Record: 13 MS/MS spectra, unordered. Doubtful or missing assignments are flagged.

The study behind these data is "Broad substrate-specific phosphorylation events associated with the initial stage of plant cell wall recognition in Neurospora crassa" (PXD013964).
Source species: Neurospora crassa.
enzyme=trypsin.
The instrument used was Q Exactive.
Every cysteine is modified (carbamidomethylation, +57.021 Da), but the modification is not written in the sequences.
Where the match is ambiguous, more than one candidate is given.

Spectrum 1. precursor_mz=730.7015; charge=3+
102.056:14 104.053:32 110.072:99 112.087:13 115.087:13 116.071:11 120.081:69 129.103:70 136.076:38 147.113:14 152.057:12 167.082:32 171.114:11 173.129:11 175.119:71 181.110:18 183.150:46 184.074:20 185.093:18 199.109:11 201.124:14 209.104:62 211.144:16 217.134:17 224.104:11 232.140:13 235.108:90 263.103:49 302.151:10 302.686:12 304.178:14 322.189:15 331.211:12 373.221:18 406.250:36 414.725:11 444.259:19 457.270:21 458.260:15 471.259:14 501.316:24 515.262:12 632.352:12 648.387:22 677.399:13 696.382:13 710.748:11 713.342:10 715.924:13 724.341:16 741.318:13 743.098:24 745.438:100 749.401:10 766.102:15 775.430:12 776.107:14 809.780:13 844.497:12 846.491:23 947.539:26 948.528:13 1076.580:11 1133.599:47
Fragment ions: 175.119 is y(1) | 232.140 is y(2) | 331.211 is y(3) | 501.316 is y(5) | 648.387 is y(6) | 745.438 is y(7) | 373.221 is y(7)++ | 846.491 is y(8) | 947.539 is y(9) | 1076.580 is y(10) | 1133.599 is y(11) | 209.104 is b(2) | 322.189 is b(3) | 304.178 is b(3)-H2O | 217.134 is b(4)-NH3++ | 749.401 is b(7)-H3PO4 | 181.110 is a(2) | 171.114 is internal-IG | 183.150 is internal-PI-CO | 199.109 is internal-TP | 211.144 is internal-PI | 302.151 is internal-PFG | 102.056 is Imm-E | 110.072 is Imm-H | 112.087 is Imm-R-NH3 | 120.081 is Imm-F
Interpretation: HAIKETS(ph)PIGETTPFGIVGR [0.80]; alternatively HAIKET(ph)SPIGETTPFGIVGR [0.20]
Protein: mitogen-activated protein kinase (mik-1, V5ILP2)

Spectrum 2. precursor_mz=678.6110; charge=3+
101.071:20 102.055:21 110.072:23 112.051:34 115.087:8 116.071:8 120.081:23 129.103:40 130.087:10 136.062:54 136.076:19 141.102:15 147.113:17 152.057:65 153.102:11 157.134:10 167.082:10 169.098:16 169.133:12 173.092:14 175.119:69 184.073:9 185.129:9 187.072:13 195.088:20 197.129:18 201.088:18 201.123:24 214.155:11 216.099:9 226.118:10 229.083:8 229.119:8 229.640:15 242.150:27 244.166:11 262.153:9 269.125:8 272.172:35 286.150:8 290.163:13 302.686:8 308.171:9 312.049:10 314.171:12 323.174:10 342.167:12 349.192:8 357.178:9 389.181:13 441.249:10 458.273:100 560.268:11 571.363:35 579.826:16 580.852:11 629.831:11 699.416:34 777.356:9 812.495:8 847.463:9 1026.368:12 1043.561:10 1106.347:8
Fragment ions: 175.119 is y(1) | 262.153 is y(2) | 458.273 is y(4) | 229.640 is y(4)++ | 571.363 is y(5) | 699.416 is y(6) | 812.495 is y(7) | 286.150 is b(2) | 441.249 is y(4)-NH3 | 269.125 is b(2)-NH3 | 102.055 is a(1) | 101.071 is Imm-Q
Interpretation: ERGDS(ph)DS(ph)EGEIQIPVSR [0.90]
Matched intensity: 29% | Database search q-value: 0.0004 | Protein: Nrm1 (NCU04927, Q7S3U0)

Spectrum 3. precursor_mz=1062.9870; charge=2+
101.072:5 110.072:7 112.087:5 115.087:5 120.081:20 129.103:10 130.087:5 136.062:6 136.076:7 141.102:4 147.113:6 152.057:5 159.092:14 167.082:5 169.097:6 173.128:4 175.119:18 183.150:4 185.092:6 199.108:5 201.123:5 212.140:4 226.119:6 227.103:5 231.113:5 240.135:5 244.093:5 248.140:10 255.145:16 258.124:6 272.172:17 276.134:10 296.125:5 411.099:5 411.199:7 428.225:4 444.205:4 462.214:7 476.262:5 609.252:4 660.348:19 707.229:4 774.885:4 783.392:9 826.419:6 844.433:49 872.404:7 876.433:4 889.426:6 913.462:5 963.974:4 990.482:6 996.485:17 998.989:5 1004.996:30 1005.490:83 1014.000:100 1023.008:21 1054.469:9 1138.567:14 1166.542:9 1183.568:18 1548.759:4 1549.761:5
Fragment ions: 175.119 is y(1) | 272.172 is y(2) | 476.262 is y(4) | 660.348 is y(6) | 844.433 is y(8) | 276.134 is b(2) | 462.214 is b(3) | 889.426 is b(7) | 255.145 is y(2)-NH3 | 826.419 is y(8)-H2O | 913.462 is y(9)-H3PO4 | 1138.567 is y(11)-H3PO4 | 783.392 is y(15)-H3PO4++ | 876.433 is y(16)-H3PO4++ | 258.124 is b(2)-H2O | 444.205 is b(3)-H2O | 872.404 is b(7)-NH3 | 1183.568 is b(10)-H3PO4 | 101.072 is a(1) | 248.140 is a(2) | 1014.000 is parent-H3PO4++ | 1054.469 is parent-NH3++ | 167.082 is internal-PS-H2O | 185.092 is internal-PS | 226.119 is internal-PQ | 428.225 is internal-PSSR | 112.087 is Imm-R-NH3 | 120.081 is Imm-F | 159.092 is Imm-W
Interpretation: QFWPSSRPQS(ph)PSPSGFPR [0.99]
Matched intensity: 56% | Protein: choline-phosphate cytidylyltransferase (NCU03880, Q7RXH0)

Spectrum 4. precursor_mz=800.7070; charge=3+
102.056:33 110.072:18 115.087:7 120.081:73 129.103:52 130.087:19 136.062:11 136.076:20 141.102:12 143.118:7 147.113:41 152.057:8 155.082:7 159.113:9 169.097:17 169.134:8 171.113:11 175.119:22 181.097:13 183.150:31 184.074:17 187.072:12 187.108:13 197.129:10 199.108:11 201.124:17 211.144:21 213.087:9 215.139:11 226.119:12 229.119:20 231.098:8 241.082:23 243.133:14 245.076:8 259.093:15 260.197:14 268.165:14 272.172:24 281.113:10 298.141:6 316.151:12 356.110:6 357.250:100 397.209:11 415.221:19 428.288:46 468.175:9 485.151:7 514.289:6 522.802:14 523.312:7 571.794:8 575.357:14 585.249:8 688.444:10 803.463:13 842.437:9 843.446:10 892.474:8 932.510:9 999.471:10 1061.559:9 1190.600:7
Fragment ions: 147.113 is y(1) | 260.197 is y(2) | 357.250 is y(3) | 428.288 is y(4) | 575.357 is y(5) | 688.444 is y(6) | 803.463 is y(7) | 932.510 is y(8) | 1061.559 is y(9) | 1190.600 is y(10) | 187.108 is b(2) | 415.221 is b(4) | 514.289 is b(5) | 129.103 is y(1)-H2O | 130.087 is y(1)-NH3 | 169.097 is b(2)-H2O | 268.165 is b(3)-H2O | 397.209 is b(4)-H2O | 999.471 is b(10)-H3PO4 | 159.113 is a(2) | 183.150 is internal-PL-CO | 187.072 is internal-GE | 201.124 is internal-VE-CO | 211.144 is internal-PL | 215.139 is internal-EI-CO | 229.119 is internal-VE | 231.098 is internal-EE-CO | 241.082 is internal-EE-H2O | 243.133 is internal-EI | 245.076 is internal-ED | 259.093 is internal-EE | 298.141 is internal-SVE-H2O | 316.151 is internal-SVE | 102.056 is Imm-E | 120.081 is Imm-F
Interpretation: VSVEVES(ph)TGEIEEEDLFAPLK [0.65]; alternatively VSVEVEST(ph)GEIEEEDLFAPLK [0.30]
Protein: Oligopeptide transporter (NCU09874, Q7S240)

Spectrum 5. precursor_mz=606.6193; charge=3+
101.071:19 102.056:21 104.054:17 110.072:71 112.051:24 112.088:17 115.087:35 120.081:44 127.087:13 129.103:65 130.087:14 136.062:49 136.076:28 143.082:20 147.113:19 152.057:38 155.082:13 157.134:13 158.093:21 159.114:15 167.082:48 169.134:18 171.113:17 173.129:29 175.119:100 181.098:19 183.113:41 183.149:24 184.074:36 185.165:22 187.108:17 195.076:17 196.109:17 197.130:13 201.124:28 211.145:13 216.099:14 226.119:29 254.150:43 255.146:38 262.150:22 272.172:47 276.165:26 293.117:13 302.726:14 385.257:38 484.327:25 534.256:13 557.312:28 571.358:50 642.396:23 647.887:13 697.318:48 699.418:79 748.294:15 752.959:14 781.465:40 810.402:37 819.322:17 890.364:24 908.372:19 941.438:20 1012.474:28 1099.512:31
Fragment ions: 175.119 is y(1) | 272.172 is y(2) | 385.257 is y(3) | 484.327 is y(4) | 571.358 is y(5) | 642.396 is y(6) | 699.418 is y(7) | 158.093 is y(1)-NH3 | 255.146 is y(2)-NH3 | 908.372 is b(9)-H3PO4 | 102.056 is a(1) | 216.099 is internal-GAS | 110.072 is Imm-H | 112.088 is Imm-R-NH3
Interpretation: ES(ph)EVSHDAALGASVIPR [0.50]; alternatively ESEVS(ph)HDAALGASVIPR [0.50]
Protein: AMP-activated protein kinase glycogen-binding domain-containing protein (NCU06247, Q7SBR0)

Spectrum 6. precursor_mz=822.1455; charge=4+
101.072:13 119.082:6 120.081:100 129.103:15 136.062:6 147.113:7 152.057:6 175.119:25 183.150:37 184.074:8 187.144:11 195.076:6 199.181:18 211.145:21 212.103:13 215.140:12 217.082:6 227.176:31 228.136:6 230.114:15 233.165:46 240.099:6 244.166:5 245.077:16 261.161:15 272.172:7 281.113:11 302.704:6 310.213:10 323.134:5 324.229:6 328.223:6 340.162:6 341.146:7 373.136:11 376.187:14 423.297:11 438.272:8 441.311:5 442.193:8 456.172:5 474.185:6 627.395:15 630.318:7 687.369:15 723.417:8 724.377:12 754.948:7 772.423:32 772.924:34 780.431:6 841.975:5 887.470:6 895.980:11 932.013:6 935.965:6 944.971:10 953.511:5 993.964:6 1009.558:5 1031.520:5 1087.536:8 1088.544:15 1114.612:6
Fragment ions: 175.119 is y(1) | 627.395 is y(5) | 993.964 is y(16)++ | 261.161 is b(2) | 376.187 is b(3) | 944.971 is y(16)-H3PO4++ | 233.165 is a(2) | 323.134 is internal-NPE-H2O | 324.229 is internal-PIL | 341.146 is internal-NPE | 373.136 is internal-DEQ | 438.272 is internal-PILN | 442.193 is internal-NPET | 474.185 is internal-DEQT | 101.072 is Imm-Q | 120.081 is Imm-F
Interpretation: FLDEQTQPILNPETEKTSRPS(ph)S(ph)PVKQR [0.15]; alternatively FLDEQTQPILNPET(ph)EKTSRPSS(ph)PVKQR [0.10]; alternatively FLDEQTQPILNPETEKTS(ph)RPSS(ph)PVKQR [0.10]; alternatively FLDEQTQPILNPETEKT(ph)SRPSS(ph)PVKQR [0.10]

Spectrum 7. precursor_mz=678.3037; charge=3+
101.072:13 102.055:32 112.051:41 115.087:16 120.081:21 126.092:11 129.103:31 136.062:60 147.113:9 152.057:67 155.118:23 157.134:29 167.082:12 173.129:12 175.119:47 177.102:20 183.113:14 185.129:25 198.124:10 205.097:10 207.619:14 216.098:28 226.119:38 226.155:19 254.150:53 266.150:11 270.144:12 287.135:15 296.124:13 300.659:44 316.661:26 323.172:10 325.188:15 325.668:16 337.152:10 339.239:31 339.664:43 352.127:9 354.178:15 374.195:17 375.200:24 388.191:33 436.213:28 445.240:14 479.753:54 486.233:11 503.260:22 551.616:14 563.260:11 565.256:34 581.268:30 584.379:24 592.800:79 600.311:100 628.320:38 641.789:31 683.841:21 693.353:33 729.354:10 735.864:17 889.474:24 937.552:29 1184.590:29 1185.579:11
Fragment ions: 175.119 is y(1) | 436.213 is y(4) | 565.256 is y(5) | 693.353 is y(6) | 889.474 is y(8) | 445.240 is y(8)++ | 641.789 is y(11)++ | 185.129 is b(2) | 352.127 is b(3) | 479.753 is y(9)-H3PO4++ | 1184.590 is y(11)-H3PO4 | 592.800 is y(11)-H3PO4++ | 628.320 is y(12)-H3PO4++ | 735.864 is y(14)-H3PO4++ | 254.150 is b(3)-H3PO4 | 157.134 is a(2) | 287.135 is internal-SQA | 101.072 is Imm-Q | 102.055 is Imm-E
Interpretation: LAS(ph)LSQAPES(ph)PVKESSSR [0.98]
Matched intensity: 36% | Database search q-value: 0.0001 | Protein: Erythromycin esterase (NCU00222, U9W362)

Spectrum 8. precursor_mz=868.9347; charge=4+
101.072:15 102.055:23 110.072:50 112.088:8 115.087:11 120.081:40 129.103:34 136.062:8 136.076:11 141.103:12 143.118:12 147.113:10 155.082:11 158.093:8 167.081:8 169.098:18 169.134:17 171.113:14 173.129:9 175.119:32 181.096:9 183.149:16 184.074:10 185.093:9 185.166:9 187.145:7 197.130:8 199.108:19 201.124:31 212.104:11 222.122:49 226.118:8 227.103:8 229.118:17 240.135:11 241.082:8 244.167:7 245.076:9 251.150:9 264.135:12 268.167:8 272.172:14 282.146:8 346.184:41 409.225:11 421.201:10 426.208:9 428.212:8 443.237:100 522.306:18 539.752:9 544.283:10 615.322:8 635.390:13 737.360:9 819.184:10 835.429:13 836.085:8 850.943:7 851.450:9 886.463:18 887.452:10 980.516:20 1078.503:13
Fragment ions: 147.113 is y(1) | 244.167 is y(2) | 1078.503 is y(9) | 539.752 is y(9)++ | 201.124 is b(2) | 409.225 is b(4) | 522.306 is b(5) | 635.390 is b(6) | 850.943 is b(16)++ | 886.463 is b(17)++ | 129.103 is y(1)-H2O | 980.516 is y(9)-H3PO4 | 173.129 is a(2) | 101.072 is Imm-Q | 102.055 is Imm-E | 110.072 is Imm-H | 112.088 is Imm-R-NH3 | 851.450 is b(16)++ iso1
Interpretation: SIAHLLPTQQHASTSQAPTTQPVPEPTRSS(ph)PK [0.60]; alternatively SIAHLLPTQQHASTSQAPTTQPVPEPTRS(ph)SPK [0.15]; alternatively SIAHLLPTQQHASTSQAPTTQPVPEPT(ph)RSSPK [0.15]
Protein: Inner centromere protein ARK-binding domain-containing protein (NCU05211, Q7S9C3)

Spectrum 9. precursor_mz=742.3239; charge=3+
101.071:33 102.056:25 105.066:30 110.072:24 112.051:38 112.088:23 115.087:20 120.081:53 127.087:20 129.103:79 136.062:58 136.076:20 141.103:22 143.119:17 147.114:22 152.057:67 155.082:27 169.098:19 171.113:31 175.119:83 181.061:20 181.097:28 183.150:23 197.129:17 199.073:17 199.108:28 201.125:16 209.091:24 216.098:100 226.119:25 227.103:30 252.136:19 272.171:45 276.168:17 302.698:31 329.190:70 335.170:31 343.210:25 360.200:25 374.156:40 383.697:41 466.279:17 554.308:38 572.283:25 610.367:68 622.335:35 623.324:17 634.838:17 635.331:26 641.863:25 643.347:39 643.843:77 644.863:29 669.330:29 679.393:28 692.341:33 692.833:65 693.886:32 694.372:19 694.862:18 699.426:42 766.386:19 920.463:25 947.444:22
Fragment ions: 175.119 is y(1) | 360.200 is y(4) | 572.283 is y(6) | 669.330 is y(7) | 335.170 is y(7)++ | 766.386 is y(8) | 383.697 is y(8)++ | 920.463 is y(10) | 102.056 is Imm-E | 112.088 is Imm-R-NH3 | 120.081 is Imm-F
Interpretation: VLS(ph)RPES(ph)NFDPGPPPDGGAR [0.90]
Matched intensity: 18% | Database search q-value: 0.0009 | Protein: MFS monocarboxylate transporter (NCU05045, Q7RX43)

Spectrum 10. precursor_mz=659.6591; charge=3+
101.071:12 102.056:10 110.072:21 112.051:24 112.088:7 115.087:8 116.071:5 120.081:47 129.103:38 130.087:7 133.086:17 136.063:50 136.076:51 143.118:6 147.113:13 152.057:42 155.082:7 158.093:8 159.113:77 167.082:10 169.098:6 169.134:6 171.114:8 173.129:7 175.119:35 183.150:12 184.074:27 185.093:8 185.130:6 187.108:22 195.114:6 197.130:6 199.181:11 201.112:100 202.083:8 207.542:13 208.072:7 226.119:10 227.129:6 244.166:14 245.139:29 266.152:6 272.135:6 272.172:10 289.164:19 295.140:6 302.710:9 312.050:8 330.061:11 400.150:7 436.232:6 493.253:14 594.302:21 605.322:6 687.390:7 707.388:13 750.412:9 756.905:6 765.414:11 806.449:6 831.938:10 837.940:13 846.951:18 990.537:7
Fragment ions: 175.119 is y(1) | 289.164 is y(3) | 436.232 is y(4) | 493.253 is y(5) | 594.302 is y(6) | 707.388 is y(7) | 806.449 is y(8) | 990.537 is y(10) | 687.390 is y(13)++ | 187.108 is b(2) | 158.093 is y(1)-NH3 | 272.135 is y(3)-NH3 | 765.414 is y(15)-H3PO4++ | 846.951 is y(16)-H3PO4++ | 169.098 is b(2)-H2O | 159.113 is a(2) | 101.071 is Imm-Q | 112.088 is Imm-R-NH3 | 120.081 is Imm-F | 136.076 is Imm-Y
Interpretation: SVYS(ph)SVRQPSVLTGFGGR [0.55]; alternatively SVYSS(ph)VRQPSVLTGFGGR [0.40]
Protein: Chitin synthase A (NCU04350, Q7RX26)

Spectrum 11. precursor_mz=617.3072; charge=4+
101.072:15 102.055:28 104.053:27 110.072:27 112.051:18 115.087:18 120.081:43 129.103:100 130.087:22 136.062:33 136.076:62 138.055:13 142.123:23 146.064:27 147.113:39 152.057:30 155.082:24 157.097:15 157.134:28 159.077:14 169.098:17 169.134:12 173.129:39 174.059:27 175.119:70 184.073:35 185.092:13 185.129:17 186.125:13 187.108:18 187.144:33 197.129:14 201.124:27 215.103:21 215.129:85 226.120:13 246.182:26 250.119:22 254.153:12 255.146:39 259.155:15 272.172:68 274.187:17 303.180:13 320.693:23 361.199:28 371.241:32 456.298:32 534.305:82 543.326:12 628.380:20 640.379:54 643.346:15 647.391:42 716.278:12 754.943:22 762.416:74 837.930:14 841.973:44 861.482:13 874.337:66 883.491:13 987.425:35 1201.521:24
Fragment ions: 175.119 is y(1) | 456.298 is y(4) | 543.326 is y(5) | 640.379 is y(6) | 320.693 is y(6)++ | 754.943 is y(14)++ | 841.973 is y(16)++ | 197.129 is b(2)-H2O | 254.153 is b(3)-H2O | 187.144 is a(2) | 104.053 is Imm-M | 136.076 is Imm-Y
Interpretation: LTGTS(ph)PM(ox)SSPIRPGYGKPSPLAR [0.55]; alternatively LT(ph)GTSPM(ox)SSPIRPGYGKPSPLAR [0.30]; alternatively LTGT(ph)SPM(ox)SSPIRPGYGKPSPLAR [0.05]
Protein: Glucan synthesis regulatory protein (cot-2, P38678)

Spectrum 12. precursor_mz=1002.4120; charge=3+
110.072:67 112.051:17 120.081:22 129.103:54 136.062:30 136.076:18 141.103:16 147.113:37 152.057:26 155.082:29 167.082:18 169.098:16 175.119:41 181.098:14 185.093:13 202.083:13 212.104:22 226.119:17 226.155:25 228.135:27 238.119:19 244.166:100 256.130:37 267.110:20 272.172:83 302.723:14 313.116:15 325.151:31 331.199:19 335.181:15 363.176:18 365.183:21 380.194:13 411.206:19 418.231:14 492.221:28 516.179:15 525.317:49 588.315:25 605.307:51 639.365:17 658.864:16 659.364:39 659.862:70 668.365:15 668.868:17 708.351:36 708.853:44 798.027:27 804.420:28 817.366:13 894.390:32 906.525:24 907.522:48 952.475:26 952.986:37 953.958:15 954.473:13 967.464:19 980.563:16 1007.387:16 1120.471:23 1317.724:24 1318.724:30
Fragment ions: 147.113 is y(1) | 244.166 is y(2) | 331.199 is y(3) | 418.231 is y(4) | 804.420 is y(8) | 967.464 is y(9) | 516.179 is b(5) | 1007.387 is b(10) | 1120.471 is b(11) | 129.103 is y(1)-H2O | 226.155 is y(2)-H2O | 817.366 is y(15)-H3PO4++ | 894.390 is y(17)-H3PO4++ | 226.119 is internal-PGA | 363.176 is internal-PGAH | 380.194 is internal-HEL | 492.221 is internal-PGAHE | 605.307 is internal-PGAHEL | 110.072 is Imm-H | 136.076 is Imm-Y
Interpretation: (pyro)-QGTMDPGAHELPGS(ph)DTEDHYSDAISSPK [0.55]; alternatively (pyro)-QGTMDPGAHELPGSDT(ph)EDHYSDAISSPK [0.25]
Protein: Uncharacterized protein (NCU02809, Q7SEK5)

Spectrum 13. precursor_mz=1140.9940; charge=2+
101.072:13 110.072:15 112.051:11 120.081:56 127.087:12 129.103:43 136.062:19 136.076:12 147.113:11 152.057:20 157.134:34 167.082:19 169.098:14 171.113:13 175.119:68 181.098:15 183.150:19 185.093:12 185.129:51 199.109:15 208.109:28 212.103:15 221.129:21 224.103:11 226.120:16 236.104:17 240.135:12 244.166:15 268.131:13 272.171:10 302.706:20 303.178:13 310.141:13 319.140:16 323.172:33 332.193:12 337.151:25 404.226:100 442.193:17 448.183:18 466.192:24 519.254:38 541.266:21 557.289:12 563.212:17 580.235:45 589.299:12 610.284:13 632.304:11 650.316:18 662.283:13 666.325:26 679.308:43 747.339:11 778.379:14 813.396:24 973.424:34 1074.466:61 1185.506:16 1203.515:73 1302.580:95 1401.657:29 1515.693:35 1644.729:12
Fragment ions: 175.119 is y(1) | 303.178 is y(2) | 404.226 is y(3) | 519.254 is y(4) | 666.325 is y(5) | 813.396 is y(6) | 973.424 is y(7) | 1074.466 is y(8) | 1203.515 is y(9) | 1302.580 is y(10) | 1401.657 is y(11) | 1515.693 is y(12) | 1644.729 is y(13) | 185.129 is b(2) | 1185.506 is y(9)-H2O | 157.134 is a(2) | 244.166 is a(3) | 171.113 is internal-PT-CO | 181.098 is internal-PT-H2O | 199.109 is internal-PT | 442.193 is internal-PTEN | 541.266 is internal-PTENV | 101.072 is Imm-Q | 120.081 is Imm-F
Interpretation: LASS(ph)PTENVVETCFFDTQR [0.75]; alternatively LAS(ph)SPTENVVETCFFDTQR [0.20]
Protein: von Willebrand domain-containing protein (NCU00984, V5IPW3)